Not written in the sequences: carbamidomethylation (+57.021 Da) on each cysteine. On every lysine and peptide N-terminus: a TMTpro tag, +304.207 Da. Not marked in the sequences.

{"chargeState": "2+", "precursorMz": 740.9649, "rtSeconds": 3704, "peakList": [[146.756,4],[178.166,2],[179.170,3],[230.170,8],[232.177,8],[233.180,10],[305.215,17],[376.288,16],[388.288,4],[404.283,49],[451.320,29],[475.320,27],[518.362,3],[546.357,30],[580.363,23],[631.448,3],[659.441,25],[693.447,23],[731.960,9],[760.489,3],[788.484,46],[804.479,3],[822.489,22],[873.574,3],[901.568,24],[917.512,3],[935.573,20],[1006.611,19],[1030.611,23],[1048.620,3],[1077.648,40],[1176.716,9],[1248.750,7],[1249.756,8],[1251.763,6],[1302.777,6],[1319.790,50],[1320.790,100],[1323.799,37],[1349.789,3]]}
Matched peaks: 451.320 [y1 +K] | 580.363 [y2 +E] | 693.447 [y3 +I] | 822.489 [y4 +E] | 935.573 [y5 +L] | 1006.611 [y6 +A] | 1077.648 [y7 +A] | 404.283 [b1 +V] | 475.320 [b2 +A] | 546.357 [b3 +A] | 659.441 [b4 +L] | 788.484 [b5 +E] | 901.568 [b6 +I] | 1030.611 [b7 +E] | 804.479 [y4-H2O] | 376.288 [a1] | 518.362 [a3] | 631.448 [a4] | 760.489 [a5] | 873.574 [a6] | 731.960 [precursor-H2O++] | 305.215 [whole tag]
Best hit: VAALEIEK (0.99)
Chemical formula: C55[13C]14H119N11[15N]4O19 | Explained intensity: 63% | Backbone bonds with an ion: 7 of 7 | Protein: Protein VAC14 homolog (Vac14, Q80WQ2) | Protein positions: 28-35 | Protein's organism: Mus musculus | Stretches of unproven order: none

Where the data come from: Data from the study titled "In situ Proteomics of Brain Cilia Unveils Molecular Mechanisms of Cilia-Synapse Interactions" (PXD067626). The material is from Mus musculus. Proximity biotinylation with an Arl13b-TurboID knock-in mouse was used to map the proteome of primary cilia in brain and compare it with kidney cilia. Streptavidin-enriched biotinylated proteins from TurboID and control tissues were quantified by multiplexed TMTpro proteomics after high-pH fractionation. The digesting enzyme was trypsin. Peptides were fragmented with HCD.